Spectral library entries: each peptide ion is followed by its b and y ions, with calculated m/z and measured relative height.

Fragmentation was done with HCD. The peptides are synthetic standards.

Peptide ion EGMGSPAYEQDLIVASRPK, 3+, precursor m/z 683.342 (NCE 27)
#1 187.071  6 b2
#2 244.166  2 y2
#3 318.112  2 b3
#4 329.206  2 y6++
#5 385.748  1 y7++
#6 462.165  2 b5
#7 487.299  4 y4
#8 558.336  9 y5
#9 628.354  3 y11++
#10 657.404  14 y6
#11 709.886  8 y12++
#12 745.404  5 y13++
#13 770.488  5 y7
#14 793.930  100 y14++
#15 837.446  11 y15++
#16 865.957  24 y16++
#17 883.572  2 y8
#18 931.477  4 y17++
#19 959.988  2 y18++
#20 998.599  2 y9
#21 1126.658  2 y10
#22 1255.700  1 y11

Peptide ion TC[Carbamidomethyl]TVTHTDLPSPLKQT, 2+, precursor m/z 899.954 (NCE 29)
#1 248.124  21 y2
#2 262.086  27 b2
#3 363.133  23 b3
#4 376.219  44 y3
#5 462.202  8 b4
#6 489.303  5 y4
#7 515.237  3 b9++
#8 563.249  5 b5
#9 586.356  40 y5
#10 607.280  8 b11++
#11 618.833  2 y11++
#12 655.806  6 b12++
#13 669.357  6 y12++
#14 673.388  5 y6
#15 700.308  19 b6
#16 712.348  3 b13++
#17 718.891  3 y13++
#18 769.415  11 y14++
#19 770.441  34 y7
#20 776.395  3 b14++
#21 801.356  15 b7
#22 840.425  82 b15++
#23 849.430  16 y15++
#24 883.525  19 y8
#25 916.383  48 b8
#26 998.552  6 y9
#27 1029.467  100 b9
#28 1099.599  21 y10
#29 1126.520  6 b10
#30 1213.552  50 b11
#31 1236.658  24 y11
#32 1337.706  27 y12
#33 1423.689  45 b13
#34 1436.774  8 y13
#35 1537.822  8 y14
#36 1551.784  16 b14

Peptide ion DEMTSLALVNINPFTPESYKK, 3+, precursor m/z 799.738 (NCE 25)
#1 147.113  5 y1
#2 245.077  100 b2
#3 275.208  4 y2
#4 376.117  22 b3
#5 477.165  22 b4
#6 525.303  4 y4
#7 548.787  10 y9++
#8 605.809  8 y10++
#9 719.372  11 y12++
#10 748.318  11 b7
#11 751.398  33 y6
#12 768.906  25 y13++
#13 825.448  34 y14++
#14 852.446  13 y7
#15 860.967  80 y15++
#16 861.402  3 b8
#17 917.509  38 y16++
#18 961.025  83 y17++
#19 999.515  7 y8
#20 1011.549  95 y18++
#21 1077.069  55 y19++
#22 1096.567  53 y9
#23 1210.610  38 y10
#24 1323.694  4 y11
#25 1437.737  21 y12
#26 1536.806  7 y13

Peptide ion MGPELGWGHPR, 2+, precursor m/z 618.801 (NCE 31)
#1 175.119  4 y1
#2 189.069  4 b2
#3 272.172  31 y2
#4 286.122  7 b3
#5 409.231  7 y3
#6 411.722  5 y7++
#7 415.165  10 b4
#8 466.252  27 y4
#9 476.243  2 y8++
#10 483.219  3 b9++
#11 524.770  58 y9++
#12 528.249  4 b5
#13 553.281  32 y10++
#14 585.270  1 b6
#15 652.331  22 y5
#16 709.353  100 y6
#17 771.349  1 b7
#18 822.437  45 y7
#19 951.480  15 y8
#20 965.430  6 b9
#21 1048.532  8 y9
#22 1105.554  13 y10

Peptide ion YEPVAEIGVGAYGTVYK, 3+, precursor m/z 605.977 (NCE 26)
#1 147.113  14 y1
#2 293.113  60 b2
#3 310.176  13 y2
#4 390.166  5 b3
#5 429.721  7 y8++
#6 489.234  6 b4
#7 510.292  17 y4
#8 560.271  7 b5
#9 567.314  34 y5
#10 689.314  39 b6
#11 713.882  7 y14++
#12 730.377  38 y6
#13 762.409  21 y15++
#14 801.414  17 y7
#15 802.398  10 b7
#16 858.436  57 y8
#17 859.420  100 b8
#18 1014.525  10 y10
#19 1015.509  10 b10

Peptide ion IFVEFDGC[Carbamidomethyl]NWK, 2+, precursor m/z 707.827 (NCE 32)
#1 147.113  5 y1
#2 261.160  100 b2
#3 333.192  10 y2
#4 360.228  12 b3
#5 447.235  13 y3
#6 463.695  1 y7++
#7 489.271  4 b4
#8 607.266  6 y4
#9 664.287  42 y5
#10 779.314  29 y6
#11 926.383  54 y7
#12 1055.425  55 y8
#13 1154.494  57 y9
#14 1301.562  12 y10

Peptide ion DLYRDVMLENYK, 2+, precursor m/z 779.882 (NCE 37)
#1 147.113  83 y1
#2 229.118  12 b2
#3 310.176  83 y2
#4 381.693  4 b6++
#5 392.182  5 b3
#6 424.219  30 y3
#7 447.213  3 b7++
#8 503.755  2 b8++
#9 548.283  18 b4
#10 553.262  13 y4
#11 568.276  1 b9++
#12 663.310  43 b5
#13 666.346  8 y5
#14 706.829  1 b11++
#15 722.369  5 y11++
#16 762.378  46 b6
#17 797.386  5 y6
#18 893.419  100 b7
#19 896.455  3 y7
#20 1006.503  54 b8
#21 1011.482  4 y8
#22 1135.545  79 b9
#23 1167.583  1 y9
#24 1249.588  61 b10
#25 1330.646  2 y10
#26 1412.651  5 b11

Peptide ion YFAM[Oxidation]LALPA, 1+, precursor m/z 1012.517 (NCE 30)
#1 187.108  21 y2
#2 311.139  26 b2
#3 382.176  72 b3
#4 529.212  56 b4
#5 642.296  55 b5
#6 713.333  100 b6
#7 826.417  16 b7

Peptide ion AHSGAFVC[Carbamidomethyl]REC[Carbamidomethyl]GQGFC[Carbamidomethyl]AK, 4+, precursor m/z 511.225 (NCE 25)
#1 147.113  4 y1
#2 209.103  11 b2
#3 218.150  2 y2
#4 263.128  3 y4++
#5 286.135  2 b6++
#6 291.639  1 y5++
#7 335.669  6 b7++
#8 378.181  15 y3
#9 424.194  25 b5
#10 491.213  7 y12+++
#11 493.735  5 b9++
#12 525.249  12 y4
#13 558.256  10 b10++
#14 571.262  75 b6
#15 582.270  71 y5
#16 606.766  14 y10++
#17 638.271  11 b11++
#18 666.782  28 b12++
#19 670.331  9 b7
#20 686.781  100 y11++
#21 710.329  5 y6
#22 730.812  8 b13++
#23 736.316  27 y12++
#24 759.322  5 b14++
#25 767.350  4 y7
#26 809.850  2 y13++
#27 832.856  1 b15++

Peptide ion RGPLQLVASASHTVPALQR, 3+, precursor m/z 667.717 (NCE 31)
#1 175.119  20 y1
#2 276.666  5 b5++
#3 303.178  2 y2
#4 333.208  6 b6++
#5 382.742  11 b7++
#6 418.261  6 b8++
#7 424.267  2 b4
#8 461.267  15 y8++
#9 461.777  11 b9++
#10 487.299  2 y4
#11 504.783  6 y9++
#12 540.812  3 b11++
#13 552.325  9 b5
#14 583.817  5 y11++
#15 584.352  100 y5
#16 609.341  23 b12++
#17 619.336  6 y12++
#18 659.865  38 b13++
#19 665.409  17 b6
#20 683.420  38 y6
#21 709.399  13 b14++
#22 764.478  7 b7
#23 784.468  53 y7
#24 835.515  6 b8
#25 921.526  10 y8
#26 922.547  9 b9
#27 993.584  10 b10
#28 1008.559  10 y9
#29 1080.616  29 b11
#30 1166.628  5 y11
#31 1237.665  4 y12

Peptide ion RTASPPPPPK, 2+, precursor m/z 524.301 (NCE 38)
#1 147.113  2 y1
#2 244.166  15 y2
#3 257.143  100 b5++
#4 305.669  76 b6++
#5 329.193  2 b3
#6 341.218  45 y3
#7 354.195  15 b7++
#8 402.722  8 b8++
#9 416.225  71 b4
#10 438.271  21 y4
#11 513.278  18 b5
#12 535.324  5 y5
#13 610.331  16 b6
#14 632.377  4 y6
#15 707.383  18 b7
#16 804.436  2 b8

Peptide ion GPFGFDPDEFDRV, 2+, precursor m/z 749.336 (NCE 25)
#1 155.081  29 b2
#2 274.187  8 y2
#3 302.150  24 b3
#4 359.171  19 b4
#5 389.214  4 y3
#6 439.206  3 y7++
#7 506.240  26 b5
#8 536.283  7 y4
#9 621.267  48 b6
#10 665.325  8 y5
#11 672.299  10 y11++
#12 690.796  7 b12++
#13 720.825  14 y12++
#14 780.352  3 y6
#15 833.346  3 b8
#16 877.405  100 y7
#17 962.389  4 b9
#18 992.432  49 y8
#19 1139.500  20 y9
#20 1196.522  41 y10
#21 1224.484  2 b11
#22 1343.590  16 y11